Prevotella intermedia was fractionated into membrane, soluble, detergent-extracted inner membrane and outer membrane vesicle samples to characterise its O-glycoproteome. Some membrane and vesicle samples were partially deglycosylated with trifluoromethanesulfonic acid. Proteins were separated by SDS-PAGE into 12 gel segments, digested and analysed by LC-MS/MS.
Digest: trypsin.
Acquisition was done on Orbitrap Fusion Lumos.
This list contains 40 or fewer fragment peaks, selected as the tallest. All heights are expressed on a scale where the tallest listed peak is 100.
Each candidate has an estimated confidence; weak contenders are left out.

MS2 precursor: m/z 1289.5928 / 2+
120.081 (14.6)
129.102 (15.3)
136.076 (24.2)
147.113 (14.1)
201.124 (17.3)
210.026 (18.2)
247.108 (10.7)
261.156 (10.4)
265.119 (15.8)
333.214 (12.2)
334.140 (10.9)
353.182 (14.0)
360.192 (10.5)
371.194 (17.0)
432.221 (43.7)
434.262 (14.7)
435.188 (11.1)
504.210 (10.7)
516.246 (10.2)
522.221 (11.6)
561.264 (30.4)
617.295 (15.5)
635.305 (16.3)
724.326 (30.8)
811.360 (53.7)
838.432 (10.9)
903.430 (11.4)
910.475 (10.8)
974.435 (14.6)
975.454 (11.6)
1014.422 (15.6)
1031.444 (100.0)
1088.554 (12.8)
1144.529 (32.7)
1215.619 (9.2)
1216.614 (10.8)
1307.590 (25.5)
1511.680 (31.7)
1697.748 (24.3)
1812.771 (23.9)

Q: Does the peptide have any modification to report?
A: None.

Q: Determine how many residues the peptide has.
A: A total of 23 residues.

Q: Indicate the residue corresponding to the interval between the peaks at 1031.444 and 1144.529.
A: The gap comes to 113.085. The residue that fits is leucine or isoleucine (L/I), residue mass 113.084.

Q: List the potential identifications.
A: LSSTYTIDGEGFYIGYSYEGNNK
Estimated confidence: 90%

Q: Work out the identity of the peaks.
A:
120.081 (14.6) F immonium
129.102 (15.3) y_1-H2O
136.076 (24.2) Y immonium
147.113 (14.1) y_1
201.124 (17.3) b_2
210.026 (18.2) n/a
247.108 (10.7) internal TY-H2O
261.156 (10.4) y_2
265.119 (15.8) internal TY
333.214 (12.2) n/a
334.140 (10.9) internal EGF
353.182 (14.0) n/a
360.192 (10.5) n/a
371.194 (17.0) b_4-H2O
432.221 (43.7) y_4
434.262 (14.7) n/a
435.188 (11.1) n/a
504.210 (10.7) n/a
516.246 (10.2) n/a
522.221 (11.6) n/a
561.264 (30.4) y_5
617.295 (15.5) n/a
635.305 (16.3) b_6-H2O
724.326 (30.8) y_6
811.360 (53.7) y_7
838.432 (10.9) n/a
903.430 (11.4) n/a
910.475 (10.8) n/a
974.435 (14.6) n/a
975.454 (11.6) n/a
1014.422 (15.6) y_9-NH3
1031.444 (100.0) y_9
1088.554 (12.8) n/a
1144.529 (32.7) y_10
1215.619 (9.2) n/a
1216.614 (10.8) n/a
1307.590 (25.5) y_11
1511.680 (31.7) y_13
1697.748 (24.3) y_15
1812.771 (23.9) y_16

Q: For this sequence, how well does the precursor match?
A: Calculated m/z: 1289.5846; error: +6.3 ppm.